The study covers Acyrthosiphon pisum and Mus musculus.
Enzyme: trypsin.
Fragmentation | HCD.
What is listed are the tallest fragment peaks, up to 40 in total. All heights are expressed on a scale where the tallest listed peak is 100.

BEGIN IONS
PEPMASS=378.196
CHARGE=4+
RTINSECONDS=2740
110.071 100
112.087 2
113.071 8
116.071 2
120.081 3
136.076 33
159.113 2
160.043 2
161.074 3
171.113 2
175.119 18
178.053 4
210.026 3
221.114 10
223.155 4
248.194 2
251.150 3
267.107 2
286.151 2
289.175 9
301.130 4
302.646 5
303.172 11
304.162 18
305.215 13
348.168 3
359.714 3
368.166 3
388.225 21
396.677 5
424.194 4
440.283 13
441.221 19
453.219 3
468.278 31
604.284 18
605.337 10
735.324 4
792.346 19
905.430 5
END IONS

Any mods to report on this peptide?
Yes. Mods: a TMTpro tag on the N-terminus.

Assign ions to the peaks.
{"y(1) +R": 175.119, "y(2) +E": 304.162, "y(3) +H": 441.221, "y(3)++": 221.114, "y(4) +Y": 604.284, "y(4)++": 302.646, "y(5) +M": 735.324, "y(5)++": 368.166, "y(6) +G": 792.346, "y(6)++": 396.677, "y(7) +L": 905.430, "y(7)++": 453.219, "y(8)+++ +H": 348.168, "b(1) +(tmtpro)-Y": 468.278, "b(2) +H": 605.337, "b(2)++": 303.172, "b(3)++ +L": 359.714, "b(4)++ +G": 388.225, "y(2)-H2O": 286.151, "y(3)-NH3": 424.194, "a(1)": 440.283, "internal LG": 171.113, "internal HL-CO": 223.155, "internal HL": 251.150, "internal HE": 267.107, "internal YH": 301.130, "H immonium": 110.071, "R-NH3 immonium": 112.087, "Y immonium": 136.076, "whole tag": 305.215}

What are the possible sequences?
(tmtpro)-YHLGMYHER
Confidence: 0.99
Next best: none close

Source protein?
2-oxoglutarate dehydrogenase-like, mitochondrial (Ogdhl, E9Q7L0, Mus musculus), residues 355 to 363.

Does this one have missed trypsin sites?
Count: 0.

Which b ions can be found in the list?
b1, b2, b3 and b4.